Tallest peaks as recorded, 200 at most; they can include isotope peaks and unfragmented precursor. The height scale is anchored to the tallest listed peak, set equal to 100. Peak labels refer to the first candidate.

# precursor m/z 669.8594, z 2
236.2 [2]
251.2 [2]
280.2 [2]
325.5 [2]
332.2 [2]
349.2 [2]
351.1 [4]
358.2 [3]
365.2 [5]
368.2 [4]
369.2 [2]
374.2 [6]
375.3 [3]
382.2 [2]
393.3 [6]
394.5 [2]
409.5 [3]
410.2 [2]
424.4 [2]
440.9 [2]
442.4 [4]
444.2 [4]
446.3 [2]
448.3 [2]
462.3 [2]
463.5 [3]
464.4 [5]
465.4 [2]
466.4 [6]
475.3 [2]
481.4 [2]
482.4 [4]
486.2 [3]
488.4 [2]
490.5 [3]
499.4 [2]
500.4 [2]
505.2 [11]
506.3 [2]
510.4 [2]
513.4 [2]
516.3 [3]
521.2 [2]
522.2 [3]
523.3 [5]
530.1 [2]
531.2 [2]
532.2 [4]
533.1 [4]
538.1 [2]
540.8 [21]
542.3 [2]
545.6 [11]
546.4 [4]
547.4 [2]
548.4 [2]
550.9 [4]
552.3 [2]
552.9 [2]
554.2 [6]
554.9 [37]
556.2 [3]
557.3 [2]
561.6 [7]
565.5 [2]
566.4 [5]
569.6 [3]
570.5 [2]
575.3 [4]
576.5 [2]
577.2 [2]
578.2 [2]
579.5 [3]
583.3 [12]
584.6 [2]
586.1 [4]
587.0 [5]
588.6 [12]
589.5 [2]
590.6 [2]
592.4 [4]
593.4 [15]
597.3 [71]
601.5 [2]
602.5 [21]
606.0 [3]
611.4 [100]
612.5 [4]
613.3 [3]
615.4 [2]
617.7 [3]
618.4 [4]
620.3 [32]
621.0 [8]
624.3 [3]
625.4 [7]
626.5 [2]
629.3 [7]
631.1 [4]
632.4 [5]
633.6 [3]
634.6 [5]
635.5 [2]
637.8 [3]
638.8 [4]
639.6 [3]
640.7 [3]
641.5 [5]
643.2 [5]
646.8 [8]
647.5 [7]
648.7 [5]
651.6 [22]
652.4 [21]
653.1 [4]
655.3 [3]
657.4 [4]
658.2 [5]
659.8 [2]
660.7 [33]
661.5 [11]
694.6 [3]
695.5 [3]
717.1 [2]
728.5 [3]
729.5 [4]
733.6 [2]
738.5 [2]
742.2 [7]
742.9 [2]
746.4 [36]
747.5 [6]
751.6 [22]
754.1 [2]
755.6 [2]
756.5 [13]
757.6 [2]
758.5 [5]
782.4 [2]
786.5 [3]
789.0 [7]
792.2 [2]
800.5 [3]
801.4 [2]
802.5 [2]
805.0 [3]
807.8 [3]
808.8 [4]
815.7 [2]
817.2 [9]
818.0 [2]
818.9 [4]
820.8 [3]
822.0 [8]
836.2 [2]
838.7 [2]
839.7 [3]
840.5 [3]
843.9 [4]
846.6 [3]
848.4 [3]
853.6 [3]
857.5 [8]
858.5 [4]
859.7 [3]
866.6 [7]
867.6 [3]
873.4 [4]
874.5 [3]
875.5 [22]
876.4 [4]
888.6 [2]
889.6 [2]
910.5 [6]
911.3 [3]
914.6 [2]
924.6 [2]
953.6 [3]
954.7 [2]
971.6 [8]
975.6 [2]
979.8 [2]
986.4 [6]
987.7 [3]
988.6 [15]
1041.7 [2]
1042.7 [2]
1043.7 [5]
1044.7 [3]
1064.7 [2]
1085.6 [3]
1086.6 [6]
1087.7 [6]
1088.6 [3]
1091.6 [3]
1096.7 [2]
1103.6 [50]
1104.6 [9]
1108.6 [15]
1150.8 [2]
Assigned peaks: b10^2 or y10-H2O^2 = 611.4 | y9 = 1103.6 | b9^2 = 554.9 | y6 = 746.4 | prec-H2O^2 = 660.7 | y10^2 = 620.3 | y7 = 875.5 | b5 = 593.4 | y8 = 988.6 | b9 = 1108.6 | b6 = 756.5 | y5 = 583.3 | y9 13C = 1104.6 | b7 = 857.5 | y6 13C = 747.5 | y4 = 482.4 | y7 13C = 876.4 | b5-H2O = 575.3 | y3 = 368.2 | b7-NH3 = 840.5 | b6 13C = 757.6
Best hit: VK[Label:13C(6)15N(2)]DLEYTNHLV
Probability correct: 99%
Protein match: Aldo/keto reductase family protein (NWMN_1408, A0A0H3K8Q3) | Organism: Staphylococcus aureus | Precursor neutral mass: 1337.704 Da | Residues the ladder does not order: L10-V11

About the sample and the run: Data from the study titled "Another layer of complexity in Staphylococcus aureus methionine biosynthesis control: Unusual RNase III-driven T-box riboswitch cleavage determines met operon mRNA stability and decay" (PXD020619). Taxon: Staphylococcus aureus subsp. aureus str. Newman. The peptides result from digestion with trypsin. Dissociation method: CID. Fragment masses are of low resolution, good to about 0.5 m/z.